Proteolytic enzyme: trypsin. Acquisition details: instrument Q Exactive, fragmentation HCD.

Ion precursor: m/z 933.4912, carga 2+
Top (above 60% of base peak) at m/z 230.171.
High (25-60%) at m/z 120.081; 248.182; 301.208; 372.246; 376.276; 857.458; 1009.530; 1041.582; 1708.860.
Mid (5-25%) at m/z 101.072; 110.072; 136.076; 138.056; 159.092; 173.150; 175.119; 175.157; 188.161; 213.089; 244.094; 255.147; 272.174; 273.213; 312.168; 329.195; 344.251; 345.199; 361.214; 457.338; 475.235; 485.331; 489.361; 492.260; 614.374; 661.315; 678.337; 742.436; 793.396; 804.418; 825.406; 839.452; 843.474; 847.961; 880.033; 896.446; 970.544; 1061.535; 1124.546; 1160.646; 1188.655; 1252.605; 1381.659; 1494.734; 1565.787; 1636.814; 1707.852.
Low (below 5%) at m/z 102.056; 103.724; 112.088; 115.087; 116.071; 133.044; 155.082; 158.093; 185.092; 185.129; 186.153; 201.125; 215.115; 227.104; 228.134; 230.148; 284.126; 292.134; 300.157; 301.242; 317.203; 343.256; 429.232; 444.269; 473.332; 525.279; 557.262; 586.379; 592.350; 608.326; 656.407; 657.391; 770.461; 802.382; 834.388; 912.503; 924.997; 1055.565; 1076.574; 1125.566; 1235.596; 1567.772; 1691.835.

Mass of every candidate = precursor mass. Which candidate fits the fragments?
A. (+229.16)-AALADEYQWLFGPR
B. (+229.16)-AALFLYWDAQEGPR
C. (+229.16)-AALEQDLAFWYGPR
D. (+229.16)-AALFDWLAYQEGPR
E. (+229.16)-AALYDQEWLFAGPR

C; (+229.16)-AALEQDLAFWYGPR.

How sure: very high, 99%
Identified fragments:
175.12: y1
272.17: y2
329.20: y3
492.26: y4
678.34: y5
825.41: y6
896.45: y7
1009.53: y8
1124.55: y9
1252.61: y10
1381.66: y11
1494.73: y12
1565.79: y13
301.21: b1
372.25: b2
485.33: b3
614.37: b4
742.44: b5
857.46: b6
970.54: b7
1041.58: b8
1188.66: b9
158.09: y1-NH3
255.15: y2-NH3
312.17: y3-NH3
475.24: y4-NH3
661.32: y5-NH3
1235.60: y10-NH3
839.45: b6-H2O
273.21: a1
344.25: a2
457.34: a3
586.38: a4
155.08: internal-GP
185.13: internal-AL
244.09: internal-QD
300.16: internal-DLA
101.07: Q immonium
102.06: E immonium
112.09: R-NH3 immonium
120.08: F immonium
136.08: Y immonium
159.09: W immonium
230.17: tag ion